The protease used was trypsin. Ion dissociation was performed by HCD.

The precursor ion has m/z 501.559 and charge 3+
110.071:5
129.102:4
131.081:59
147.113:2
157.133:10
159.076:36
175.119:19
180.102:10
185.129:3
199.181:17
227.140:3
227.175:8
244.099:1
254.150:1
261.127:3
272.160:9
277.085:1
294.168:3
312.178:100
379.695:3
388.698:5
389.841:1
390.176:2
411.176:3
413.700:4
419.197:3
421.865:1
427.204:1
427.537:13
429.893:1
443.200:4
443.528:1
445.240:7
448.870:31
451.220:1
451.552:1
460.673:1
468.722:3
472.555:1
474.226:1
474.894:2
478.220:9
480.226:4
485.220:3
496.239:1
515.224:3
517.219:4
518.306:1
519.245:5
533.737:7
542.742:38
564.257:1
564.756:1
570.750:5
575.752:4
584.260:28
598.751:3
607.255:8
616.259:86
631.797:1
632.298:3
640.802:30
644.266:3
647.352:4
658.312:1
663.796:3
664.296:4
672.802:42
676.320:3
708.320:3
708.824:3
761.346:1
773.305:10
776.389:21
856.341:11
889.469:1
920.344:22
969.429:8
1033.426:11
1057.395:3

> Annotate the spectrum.
| m/z | ion |
|---|---|
| 312.178 | y2 |
| 616.259 | y9++ |
| 131.081 | a2 |
| 672.802 | y10++ |
| 542.742 | y8++ |
| 159.076 | b2 |
| 448.870 | y10+++ |
| 640.802 | y10-CH4SO++ |
| 584.260 | y9-CH4SO++ |
| 175.119 | y1 |
| 157.133 | int AI-CO |
| 272.160 | b3 |
| 478.220 | y7++ |
| 607.255 | y9-H2O++ |
| 533.737 | y8-H2O++ |
| 110.071 | imm H |
| 480.226 | parent-CH4SO+++ |
| 413.700 | y6++ |
| 664.296 | y10-H2O++ iso1 |
| 185.129 | int AI |
| 663.796 | y10-H2O++ |
| 708.824 | y11++ iso1 |
| 708.320 | y11++ |
| 294.168 | y2-H2O |
| 261.127 | int IM(ox) |
| 676.320 | y11-CH4SO++ |
| 411.176 | y9+++ |
| 419.197 | b4 |
| 515.224 | int NERD |
| 254.150 | b3-H2O |
| 427.204 | y3 |
| 277.085 | int M(ox)E |

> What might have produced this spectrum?
* SAIM(ox)EENERDHR: very strong, 99%